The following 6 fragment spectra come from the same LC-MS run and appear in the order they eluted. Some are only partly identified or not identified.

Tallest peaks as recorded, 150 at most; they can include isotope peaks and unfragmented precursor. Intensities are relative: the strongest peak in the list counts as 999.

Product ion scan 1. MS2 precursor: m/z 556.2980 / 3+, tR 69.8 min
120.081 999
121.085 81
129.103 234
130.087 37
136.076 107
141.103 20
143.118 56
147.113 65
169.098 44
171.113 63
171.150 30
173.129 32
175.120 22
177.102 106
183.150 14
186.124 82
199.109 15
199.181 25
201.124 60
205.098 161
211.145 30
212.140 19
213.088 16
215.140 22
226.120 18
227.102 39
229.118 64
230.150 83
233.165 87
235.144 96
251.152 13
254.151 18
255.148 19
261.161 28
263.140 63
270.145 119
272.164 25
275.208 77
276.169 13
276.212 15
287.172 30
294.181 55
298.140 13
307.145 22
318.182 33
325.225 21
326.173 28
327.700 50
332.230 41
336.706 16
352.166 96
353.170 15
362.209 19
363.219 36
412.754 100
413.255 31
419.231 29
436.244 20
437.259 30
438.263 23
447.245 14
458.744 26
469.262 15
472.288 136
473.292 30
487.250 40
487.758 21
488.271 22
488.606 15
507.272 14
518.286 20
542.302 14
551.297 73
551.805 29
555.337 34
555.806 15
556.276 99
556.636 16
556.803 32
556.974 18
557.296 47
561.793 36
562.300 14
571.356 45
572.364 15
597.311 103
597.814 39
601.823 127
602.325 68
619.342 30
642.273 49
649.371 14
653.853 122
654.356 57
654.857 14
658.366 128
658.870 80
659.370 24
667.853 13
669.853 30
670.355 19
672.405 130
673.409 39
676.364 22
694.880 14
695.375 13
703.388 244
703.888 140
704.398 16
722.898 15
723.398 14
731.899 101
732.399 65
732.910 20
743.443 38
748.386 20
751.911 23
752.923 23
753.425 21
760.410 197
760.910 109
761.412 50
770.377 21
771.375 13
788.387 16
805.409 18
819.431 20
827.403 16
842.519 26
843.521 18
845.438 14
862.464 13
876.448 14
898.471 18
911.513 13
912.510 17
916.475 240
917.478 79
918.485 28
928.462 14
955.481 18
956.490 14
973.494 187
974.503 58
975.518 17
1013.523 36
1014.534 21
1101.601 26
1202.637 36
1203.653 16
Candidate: FGFITKPAE(+57.02)TQDKK [25%]; alternatively FGFITKPAETQDK(+57.02)K [20%]; alternatively FGFITK(+57.02)PAETQDKK [15%]; alternatively FGFITKPAETQD(+57.02)KK [10%]; alternatively none of these [30%]
Annotation (top candidate): 147.11 (y1 +K), 275.21 (y2 +K), 619.34 (y5 +TQD), 805.41 (y6 +E(+57.02)), 876.45 (y7 +A), 973.49 (y8 +P), 487.25 (y8(2+)), 551.30 (y9(2+) +K), 1202.64 (y10 +T), 601.82 (y10(2+)), 658.37 (y11(2+) +I), 731.90 (y12(2+) +F), 488.27 (y12(3+)), 760.41 (y13(2+) +G), 205.10 (b2 +FG), 352.17 (b3 +F), 129.10 (y1-H2O), 130.09 (y1-NH3), 955.48 (y8-H2O), 722.90 (y12-H2O(2+)), 177.10 (a2), 141.10 (int(PA-CO)), 169.10 (int(PA)), 212.14 (int(TK-H2O)), 215.14 (int(IT)), 230.15 (int(TK)), 233.17 (int(FI-CO)), 261.16 (int(FI)), 318.18 (int(GFI)), 362.21 (int(FIT)), 419.23 (int(GFIT)), 120.08 (imm. F), 121.09 (imm. F 13C), 276.21 (y2 13C), 353.17 (b3 13C), 488.61 (y12(3+) 13C), 602.33 (y10(2+) 13C), 658.87 (y11(2+) 13C), 659.37 (y11(2+) 13C2), 723.40 (y12-H2O(2+) 13C), 732.40 (y12(2+) 13C), 760.91 (y13(2+) 13C), 761.41 (y13(2+) 13C2), 956.49 (y8-H2O 13C), 974.50 (y8 13C)

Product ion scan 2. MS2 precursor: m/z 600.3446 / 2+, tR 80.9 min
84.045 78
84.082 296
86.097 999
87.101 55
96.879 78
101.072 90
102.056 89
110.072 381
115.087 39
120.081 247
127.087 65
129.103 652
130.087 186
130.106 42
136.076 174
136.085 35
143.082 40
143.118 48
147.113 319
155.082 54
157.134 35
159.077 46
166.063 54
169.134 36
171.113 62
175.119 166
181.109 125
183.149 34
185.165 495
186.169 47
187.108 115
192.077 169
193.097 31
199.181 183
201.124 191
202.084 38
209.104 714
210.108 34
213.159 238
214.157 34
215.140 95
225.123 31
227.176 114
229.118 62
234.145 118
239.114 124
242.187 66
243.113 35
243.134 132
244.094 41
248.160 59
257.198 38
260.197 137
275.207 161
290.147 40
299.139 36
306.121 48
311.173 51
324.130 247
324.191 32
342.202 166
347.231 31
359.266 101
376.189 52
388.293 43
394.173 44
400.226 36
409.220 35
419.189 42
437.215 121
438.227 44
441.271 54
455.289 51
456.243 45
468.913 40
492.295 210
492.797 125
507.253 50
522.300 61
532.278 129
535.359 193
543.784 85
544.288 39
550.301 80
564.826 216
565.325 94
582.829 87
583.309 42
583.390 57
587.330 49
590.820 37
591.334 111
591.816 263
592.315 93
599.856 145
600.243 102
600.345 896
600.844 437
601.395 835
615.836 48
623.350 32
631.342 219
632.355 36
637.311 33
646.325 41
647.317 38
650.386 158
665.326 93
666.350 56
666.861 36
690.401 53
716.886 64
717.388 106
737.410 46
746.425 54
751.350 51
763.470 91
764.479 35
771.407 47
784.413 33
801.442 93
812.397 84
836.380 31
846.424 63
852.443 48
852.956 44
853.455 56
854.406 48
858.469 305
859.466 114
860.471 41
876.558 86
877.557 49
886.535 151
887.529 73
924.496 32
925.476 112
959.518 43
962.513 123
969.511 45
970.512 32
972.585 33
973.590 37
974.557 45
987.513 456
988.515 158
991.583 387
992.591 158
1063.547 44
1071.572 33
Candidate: AHDLLN(+0.98)FIKK [99%]
PTMs: deamidation on N6
Calculated mass: 1198.6710 Da
Precursor error: +3.0 ppm
Annotation: 147.11 (y1 +K), 275.21 (y2 +K), 388.29 (y3 +I), 535.36 (y4 +F), 650.39 (y5 +N(+0.98)), 763.47 (y6 +L), 876.56 (y7 +L), 991.58 (y8 +D), 564.83 (y9(2+) +H), 209.10 (b2 +AH), 324.13 (b3 +D), 437.22 (b4 +L), 550.30 (b5 +L), 665.33 (b6 +N(+0.98)), 812.40 (b7 +F), 925.48 (b8 +I), 129.10 (y1-H2O), 130.09 (y1-NH3), 257.20 (y2-H2O), 974.56 (y8-NH3), 306.12 (b3-H2O), 647.32 (b6-H2O), 181.11 (a2), 409.22 (a4), 522.30 (a5), 591.33 (precursor-H2O(2+)), 600.35 (precursor(2+)), 342.20 (int(DLL)), 376.19 (int(LN(+0.98)F)), 84.08 (imm. K-NH3), 86.10 (imm. L/I), 110.07 (imm. H), 120.08 (imm. F), 87.10 (imm. L/I 13C), 130.11 (y1-H2O 13C), 210.11 (b2 13C), 565.33 (y9(2+) 13C), 600.84 (precursor(2+) 13C), 764.48 (y6 13C), 877.56 (y7 13C), 992.59 (y8 13C)

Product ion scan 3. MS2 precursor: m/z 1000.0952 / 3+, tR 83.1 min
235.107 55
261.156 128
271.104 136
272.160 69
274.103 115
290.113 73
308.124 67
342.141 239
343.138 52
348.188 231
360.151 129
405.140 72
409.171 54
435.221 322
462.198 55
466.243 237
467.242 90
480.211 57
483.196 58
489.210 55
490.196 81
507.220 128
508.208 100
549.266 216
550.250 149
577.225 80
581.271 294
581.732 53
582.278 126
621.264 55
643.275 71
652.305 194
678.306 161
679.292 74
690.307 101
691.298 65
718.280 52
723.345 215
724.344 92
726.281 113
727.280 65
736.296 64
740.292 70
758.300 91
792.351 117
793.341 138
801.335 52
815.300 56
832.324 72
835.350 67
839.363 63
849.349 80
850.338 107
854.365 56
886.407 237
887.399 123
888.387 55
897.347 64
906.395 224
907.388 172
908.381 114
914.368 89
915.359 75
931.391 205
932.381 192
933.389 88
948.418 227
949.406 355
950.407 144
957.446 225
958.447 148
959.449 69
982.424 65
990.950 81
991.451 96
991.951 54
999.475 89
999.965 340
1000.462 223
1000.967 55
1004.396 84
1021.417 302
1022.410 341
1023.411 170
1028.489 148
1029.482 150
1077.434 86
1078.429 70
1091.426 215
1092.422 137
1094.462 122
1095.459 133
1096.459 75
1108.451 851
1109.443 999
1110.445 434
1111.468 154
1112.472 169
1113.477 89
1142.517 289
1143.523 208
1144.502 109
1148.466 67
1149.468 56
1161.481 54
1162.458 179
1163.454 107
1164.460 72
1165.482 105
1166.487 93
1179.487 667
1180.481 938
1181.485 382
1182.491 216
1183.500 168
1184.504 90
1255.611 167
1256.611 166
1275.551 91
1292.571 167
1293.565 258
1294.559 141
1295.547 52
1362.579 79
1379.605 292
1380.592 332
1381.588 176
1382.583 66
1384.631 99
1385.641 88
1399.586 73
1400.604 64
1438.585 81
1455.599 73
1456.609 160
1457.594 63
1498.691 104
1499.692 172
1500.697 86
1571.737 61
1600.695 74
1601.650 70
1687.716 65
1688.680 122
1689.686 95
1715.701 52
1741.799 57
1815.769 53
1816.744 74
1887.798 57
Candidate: NSSAFNNNVYATDGYSLASDNNENSSNK at M+1 [40%]; alternatively NSSAFNN(+0.98)NVYATDGYSLASDNNENSSNK [40%]; alternatively NSSAFNNN(+0.98)VYATDGYSLASDNNENSSNK [5%]; alternatively none of these [15%]
Annotation (top candidate): 261.16 (y2 +NK), 348.19 (y3 +S), 435.22 (y4 +S), 549.27 (y5 +N), 678.31 (y6 +E), 792.35 (y7 +N), 906.40 (y8 +N), 1021.42 (y9 +D), 1108.45 (y10 +S), 1179.49 (y11 +A), 1292.57 (y12 +L), 1379.61 (y13 +S), 690.31 (y13(2+)), 1815.77 (y17), 908.38 (y17(2+)), 360.15 (b4), 507.22 (b5 +F), 621.26 (b6 +N), 849.35 (b8 +NN), 948.42 (b9 +V), 888.39 (y8-H2O), 1004.40 (y9-NH3), 1091.43 (y10-NH3), 1161.48 (y11-H2O), 1162.46 (y11-NH3), 581.73 (y11-NH3(2+)), 1275.55 (y12-NH3), 1362.58 (y13-NH3), 271.10 (b3-H2O), 342.14 (b4-H2O), 489.21 (b5-H2O), 490.20 (b5-NH3), 718.28 (b7-NH3), 832.32 (b8-NH3), 931.39 (b9-NH3), 1094.46 (b10-NH3), 1165.48 (b11-NH3), 1380.59 (b13-H2O), 1438.59 (b14-NH3), 1601.65 (b15-NH3), 1688.68 (b16-NH3), 235.11 (int(YA)), 272.16 (int(SLA)), 274.10 (int(TDG)), 290.11 (int(GYS-H2O)), 308.12 (int(GYS)), 343.14 (int(NNN)), 1092.42 (y10-NH3 13C), 1095.46 (b10-NH3 13C), 1096.46 (b10-NH3 13C2), 1163.45 (y11-NH3 13C), 1164.46 (y11-NH3 13C2), 1166.49 (b11-NH3 13C), 1180.48 (y11 13C), 1181.49 (y11 13C2), 1182.49 (y11 13C3), 1293.57 (y12 13C), 1294.56 (y12 13C2), 1381.59 (b13-H2O 13C), 1382.58 (b13-H2O 13C2), 1689.69 (b16-NH3 13C)

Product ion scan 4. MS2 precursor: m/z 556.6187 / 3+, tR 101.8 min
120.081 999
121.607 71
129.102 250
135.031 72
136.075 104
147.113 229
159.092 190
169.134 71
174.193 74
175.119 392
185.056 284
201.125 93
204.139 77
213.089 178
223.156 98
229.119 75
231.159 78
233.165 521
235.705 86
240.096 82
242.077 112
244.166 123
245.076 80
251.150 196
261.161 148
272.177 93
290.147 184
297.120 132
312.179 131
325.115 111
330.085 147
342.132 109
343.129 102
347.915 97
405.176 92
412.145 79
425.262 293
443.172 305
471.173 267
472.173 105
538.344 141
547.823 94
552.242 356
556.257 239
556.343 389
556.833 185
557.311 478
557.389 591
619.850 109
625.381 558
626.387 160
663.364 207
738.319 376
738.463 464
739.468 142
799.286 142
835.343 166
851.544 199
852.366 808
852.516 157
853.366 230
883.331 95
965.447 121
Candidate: SN(-17.03)GTSGSNELLSILHR [70%]; alternatively none of these [30%]
Annotation: 175.12 (y1 +R), 312.18 (y2 +H), 425.26 (y3 +L), 538.34 (y4 +I), 625.38 (y5 +S), 738.46 (y6 +L), 851.54 (y7 +L), 547.82 (y9(2+) +NE), 619.85 (y11(2+) +GS), 663.36 (y12(2+) +S), 185.06 (b2 +SN(-17.03)), 242.08 (b3 +G), 343.13 (b4 +T), 261.16 (y4-NH3(2+)), 325.12 (b4-H2O), 412.15 (b5-H2O), 799.29 (b9-H2O), 626.39 (y5 13C), 739.47 (y6 13C)

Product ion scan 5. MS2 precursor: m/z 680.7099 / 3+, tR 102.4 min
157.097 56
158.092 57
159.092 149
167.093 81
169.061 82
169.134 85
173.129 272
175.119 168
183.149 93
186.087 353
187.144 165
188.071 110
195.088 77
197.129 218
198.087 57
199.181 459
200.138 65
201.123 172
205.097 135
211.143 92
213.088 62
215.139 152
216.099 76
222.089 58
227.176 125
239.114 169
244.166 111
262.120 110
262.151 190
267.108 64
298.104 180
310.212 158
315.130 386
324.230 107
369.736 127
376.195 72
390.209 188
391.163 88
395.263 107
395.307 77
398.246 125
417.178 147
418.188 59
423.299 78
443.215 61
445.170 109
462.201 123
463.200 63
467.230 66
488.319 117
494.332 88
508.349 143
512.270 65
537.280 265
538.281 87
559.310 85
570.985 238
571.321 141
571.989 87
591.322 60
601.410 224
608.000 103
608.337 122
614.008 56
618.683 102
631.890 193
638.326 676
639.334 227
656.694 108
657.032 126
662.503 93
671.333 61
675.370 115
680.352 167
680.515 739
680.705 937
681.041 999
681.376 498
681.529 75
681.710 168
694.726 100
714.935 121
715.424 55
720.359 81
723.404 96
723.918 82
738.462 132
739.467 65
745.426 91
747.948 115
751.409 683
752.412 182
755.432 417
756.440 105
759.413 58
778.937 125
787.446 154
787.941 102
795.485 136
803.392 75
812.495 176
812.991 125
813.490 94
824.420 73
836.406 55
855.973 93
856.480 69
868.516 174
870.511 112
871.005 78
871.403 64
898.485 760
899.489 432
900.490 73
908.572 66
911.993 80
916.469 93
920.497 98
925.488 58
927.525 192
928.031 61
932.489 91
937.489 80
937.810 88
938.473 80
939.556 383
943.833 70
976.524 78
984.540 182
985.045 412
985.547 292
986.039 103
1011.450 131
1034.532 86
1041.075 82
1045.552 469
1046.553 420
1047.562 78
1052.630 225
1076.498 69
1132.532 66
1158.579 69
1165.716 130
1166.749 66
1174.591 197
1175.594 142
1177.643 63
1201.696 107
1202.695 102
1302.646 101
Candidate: SLEHQNFYLLH(+57.02)LSLLR [35%]; alternatively none of these [65%]
Annotation: 175.12 (y1 +R), 488.32 (y4 +SLL), 601.41 (y5 +L), 795.49 (y6 +H(+57.02)), 398.25 (y6(2+)), 908.57 (y7 +L), 787.45 (y12(2+)), 855.97 (y13(2+) +H), 570.99 (y13(3+)), 920.50 (y14(2+) +E), 201.12 (b2 +SL), 467.23 (b4 +EH), 1132.53 (b9), 720.36 (b11(2+) +LH(+57.02)), 158.09 (y1-NH3), 778.94 (y12-NH3(2+)), 911.99 (y14-NH3(2+)), 173.13 (a2), 680.71 (precursor(3+)), 571.32 (y13(3+) 13C), 681.04 (precursor(3+) 13C), 681.38 (precursor(3+) 13C2), 681.71 (precursor(3+) 13C3), 856.48 (y13(2+) 13C)

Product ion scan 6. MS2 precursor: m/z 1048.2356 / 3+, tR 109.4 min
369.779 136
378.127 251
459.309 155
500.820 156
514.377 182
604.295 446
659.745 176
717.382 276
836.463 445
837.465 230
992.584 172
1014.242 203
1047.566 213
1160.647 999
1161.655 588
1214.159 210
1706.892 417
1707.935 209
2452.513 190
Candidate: ILDDFILVM(+15.99)FVIGNDFLPNLPDLHLNK at M+1 [60%]; alternatively none of these [40%]
Annotation: 836.46 (y7), 1160.65 (y10 +PNL), 1706.89 (y15), 604.30 (b5), 717.38 (b6 +I), 378.13 (int(DDF)), 837.47 (y7 13C), 1161.66 (y10 13C)

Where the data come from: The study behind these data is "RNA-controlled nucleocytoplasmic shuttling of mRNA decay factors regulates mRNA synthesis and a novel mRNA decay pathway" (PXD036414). The specimen is from Saccharomyces cerevisiae. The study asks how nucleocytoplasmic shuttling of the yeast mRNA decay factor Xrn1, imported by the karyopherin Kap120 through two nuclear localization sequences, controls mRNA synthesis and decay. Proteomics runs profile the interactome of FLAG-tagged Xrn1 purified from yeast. FLAG-tagged Xrn1 interactome affinity purified from yeast, separated by SDS-PAGE, in-gel trypsin digestion, LC-MS/MS on Q Exactive. Experimental condition: treatment: anti-FLAG pull-down (bait Xrn1-FLAG); extract: SDS-PAGE in-gel tryptic digest. The digesting enzyme was trypsin. For these measurements the instrument was Q Exactive and fragmentation was done by HCD.